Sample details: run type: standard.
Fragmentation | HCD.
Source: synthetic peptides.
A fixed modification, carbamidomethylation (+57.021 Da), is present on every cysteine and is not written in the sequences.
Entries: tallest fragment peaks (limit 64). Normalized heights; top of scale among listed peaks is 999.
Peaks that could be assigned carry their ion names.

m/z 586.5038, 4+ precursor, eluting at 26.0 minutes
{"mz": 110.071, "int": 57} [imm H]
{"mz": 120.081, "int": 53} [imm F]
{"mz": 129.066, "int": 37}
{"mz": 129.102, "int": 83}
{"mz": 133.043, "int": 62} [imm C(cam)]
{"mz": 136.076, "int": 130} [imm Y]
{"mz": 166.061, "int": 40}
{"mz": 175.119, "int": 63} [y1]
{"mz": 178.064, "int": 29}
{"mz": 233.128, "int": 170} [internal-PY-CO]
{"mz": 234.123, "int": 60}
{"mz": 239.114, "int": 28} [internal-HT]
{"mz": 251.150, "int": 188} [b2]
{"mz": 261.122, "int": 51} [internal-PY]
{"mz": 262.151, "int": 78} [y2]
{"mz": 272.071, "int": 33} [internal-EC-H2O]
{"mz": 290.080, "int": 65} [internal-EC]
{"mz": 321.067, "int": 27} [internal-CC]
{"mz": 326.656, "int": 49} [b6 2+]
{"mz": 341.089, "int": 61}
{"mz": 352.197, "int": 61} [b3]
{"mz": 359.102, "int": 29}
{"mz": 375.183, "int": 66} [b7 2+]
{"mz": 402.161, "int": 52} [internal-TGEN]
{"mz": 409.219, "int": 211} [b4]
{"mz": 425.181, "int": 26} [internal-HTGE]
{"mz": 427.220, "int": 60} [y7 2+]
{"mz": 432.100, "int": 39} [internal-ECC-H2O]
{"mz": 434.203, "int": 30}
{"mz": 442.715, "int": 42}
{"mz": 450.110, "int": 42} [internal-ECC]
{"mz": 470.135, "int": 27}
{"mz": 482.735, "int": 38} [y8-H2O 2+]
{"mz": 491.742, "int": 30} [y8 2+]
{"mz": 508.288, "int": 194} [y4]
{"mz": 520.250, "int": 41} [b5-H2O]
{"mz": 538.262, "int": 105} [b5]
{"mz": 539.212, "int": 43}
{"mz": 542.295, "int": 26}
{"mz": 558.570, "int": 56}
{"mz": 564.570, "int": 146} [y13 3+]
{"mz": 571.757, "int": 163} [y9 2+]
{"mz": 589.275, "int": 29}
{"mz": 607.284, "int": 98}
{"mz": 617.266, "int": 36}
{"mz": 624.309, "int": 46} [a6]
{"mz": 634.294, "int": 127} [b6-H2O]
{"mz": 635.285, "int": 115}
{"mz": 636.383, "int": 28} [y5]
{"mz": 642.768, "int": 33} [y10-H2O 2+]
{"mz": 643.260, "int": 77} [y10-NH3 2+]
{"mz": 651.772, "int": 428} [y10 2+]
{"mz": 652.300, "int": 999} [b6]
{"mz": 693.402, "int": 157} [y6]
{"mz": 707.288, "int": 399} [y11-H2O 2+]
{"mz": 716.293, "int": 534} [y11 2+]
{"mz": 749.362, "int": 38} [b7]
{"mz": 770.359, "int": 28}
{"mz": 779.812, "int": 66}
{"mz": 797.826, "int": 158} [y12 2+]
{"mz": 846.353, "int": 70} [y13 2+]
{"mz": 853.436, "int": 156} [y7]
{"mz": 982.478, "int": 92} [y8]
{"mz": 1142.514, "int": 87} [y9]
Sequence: IHTGENPYECCECGKVFSR [0.99]
Mass error: -0.7 ppm
Precursor neutral mass: 2341.986 Da
Order not fixed by the main ion series: I1-H2, V16-F17